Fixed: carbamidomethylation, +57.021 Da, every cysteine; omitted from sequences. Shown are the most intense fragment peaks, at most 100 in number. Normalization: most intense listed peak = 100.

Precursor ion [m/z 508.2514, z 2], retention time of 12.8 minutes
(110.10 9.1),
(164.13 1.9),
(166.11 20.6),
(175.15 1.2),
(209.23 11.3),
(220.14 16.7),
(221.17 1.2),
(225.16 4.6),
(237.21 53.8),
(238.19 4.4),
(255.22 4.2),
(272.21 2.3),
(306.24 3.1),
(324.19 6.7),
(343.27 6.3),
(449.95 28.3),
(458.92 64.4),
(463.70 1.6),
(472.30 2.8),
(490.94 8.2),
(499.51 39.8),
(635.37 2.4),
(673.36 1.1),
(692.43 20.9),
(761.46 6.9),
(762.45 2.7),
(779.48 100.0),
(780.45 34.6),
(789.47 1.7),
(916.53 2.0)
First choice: VHSGYEAPR
Confidence: tentative
Other candidates: n/a
Ion assignments: none made

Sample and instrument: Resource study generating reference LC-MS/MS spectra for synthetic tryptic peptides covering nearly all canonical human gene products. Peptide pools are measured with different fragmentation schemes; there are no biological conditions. Sample details: run type: standard. The spectra were recorded with HCD fragmentation. Sample: chemically synthesised peptides.